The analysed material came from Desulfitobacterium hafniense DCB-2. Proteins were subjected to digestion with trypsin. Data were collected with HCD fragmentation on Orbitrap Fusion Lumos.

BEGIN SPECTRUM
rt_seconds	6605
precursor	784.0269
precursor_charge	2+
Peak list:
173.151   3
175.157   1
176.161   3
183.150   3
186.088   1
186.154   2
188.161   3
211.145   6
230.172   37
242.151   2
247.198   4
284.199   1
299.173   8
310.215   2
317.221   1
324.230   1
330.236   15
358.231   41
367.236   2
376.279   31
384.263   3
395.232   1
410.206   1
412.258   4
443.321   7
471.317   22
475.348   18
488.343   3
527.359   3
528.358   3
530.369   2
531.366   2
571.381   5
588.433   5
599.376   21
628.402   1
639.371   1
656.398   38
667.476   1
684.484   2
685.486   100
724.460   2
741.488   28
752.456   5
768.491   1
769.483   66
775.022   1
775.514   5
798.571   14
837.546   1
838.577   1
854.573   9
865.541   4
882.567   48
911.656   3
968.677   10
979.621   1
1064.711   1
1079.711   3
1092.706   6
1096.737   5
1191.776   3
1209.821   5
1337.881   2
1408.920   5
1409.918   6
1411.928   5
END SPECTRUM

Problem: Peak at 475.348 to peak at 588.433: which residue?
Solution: Measured gap 113.085 versus residue mass 113.084: a match to leucine or isoleucine (L/I).

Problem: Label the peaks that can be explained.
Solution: int(IP-CO) (183.150) | int(QG) (186.088) | int(IP) (211.145) | whole tag (230.172) | int(LQ) (242.151) | int(GLI) (284.199) | int(LQG) (299.173) | int(PLV) (310.215) | int(LIP) (324.230) | a1 (330.236) | b1 (358.231) | y1 (376.279) | int(LQGL) (412.258) | a2 (443.321) | b2 (471.317) | y2 (475.348) | a3 (571.381) | y3 (588.433) | b3 (599.376) | a4 (628.402) | b4-NH3 (639.371) | b4 (656.398) | y4-H2O (667.476) | y4 (685.486) | a5 (741.488) | b5-NH3 (752.456) | b5 (769.483) | precursor-H2O++ (775.022) | precursor-NH3++ (775.514) | y5 (798.571) | a6 (854.573) | b6-NH3 (865.541) | b6 (882.567) | y6 (911.656) | y7 (968.677) | b7 (979.621) | a8 (1064.711) | y8-NH3 (1079.711) | b8 (1092.706) | y8 (1096.737) | b9 (1191.776) | y9 (1209.821)

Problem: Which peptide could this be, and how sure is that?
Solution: [TMT6plex]-QLQGLIPLVK[TMT6plex] (very high, 99%)